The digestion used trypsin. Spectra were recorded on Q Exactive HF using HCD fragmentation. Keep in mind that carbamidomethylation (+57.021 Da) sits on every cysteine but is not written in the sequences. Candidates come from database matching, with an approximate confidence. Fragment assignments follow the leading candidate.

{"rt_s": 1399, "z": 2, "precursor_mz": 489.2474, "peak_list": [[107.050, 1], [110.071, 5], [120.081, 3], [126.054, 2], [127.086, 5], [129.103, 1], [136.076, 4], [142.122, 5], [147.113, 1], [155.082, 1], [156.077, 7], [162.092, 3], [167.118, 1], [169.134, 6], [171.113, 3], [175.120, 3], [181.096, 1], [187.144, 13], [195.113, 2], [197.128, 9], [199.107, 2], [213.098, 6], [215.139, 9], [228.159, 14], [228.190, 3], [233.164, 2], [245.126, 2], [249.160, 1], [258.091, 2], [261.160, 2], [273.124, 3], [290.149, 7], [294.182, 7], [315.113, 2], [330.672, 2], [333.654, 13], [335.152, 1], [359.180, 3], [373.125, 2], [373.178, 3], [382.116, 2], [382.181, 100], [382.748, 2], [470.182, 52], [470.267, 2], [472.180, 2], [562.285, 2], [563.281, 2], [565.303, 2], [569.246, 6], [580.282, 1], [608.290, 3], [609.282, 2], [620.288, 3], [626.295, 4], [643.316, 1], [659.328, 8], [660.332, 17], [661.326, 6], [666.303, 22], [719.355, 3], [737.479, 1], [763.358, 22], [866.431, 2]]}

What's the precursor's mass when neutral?
Computed: 976.480 Da. Method: (m/z − 1.00728) × 2.

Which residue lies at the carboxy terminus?
It is histidine (H).

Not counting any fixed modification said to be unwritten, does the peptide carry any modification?
Nope.

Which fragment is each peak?
156.077 [y_1 +H], 213.098 [y_2 +G], 373.125 [y_3 +C], 470.182 [y_4 +P], 569.246 [y_5 +V], 666.303 [y_6 +P], 333.654 [y_6++], 763.358 [y_7 +P], 382.181 [y_7++], 215.139 [b_2 +IT], 197.128 [b_2-H2O], 294.182 [b_3-H2O], 187.144 [a_2], 167.118 [PP-CO internal], 171.113 [TP-CO internal], 181.096 [TP-H2O internal], 195.113 [PP internal], 199.107 [TP internal], 258.091 [PC internal], 315.113 [PCG internal], 608.290 [PPVPCG internal], 110.071 [imm(H)]

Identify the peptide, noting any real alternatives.
ITPPVPCGH
Reliability: 99%

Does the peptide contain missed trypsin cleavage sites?
None.

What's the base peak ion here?
m/z 382.181 is assigned as y_7++, that is, the last 7 residues (PPVPCGH), charge 2+.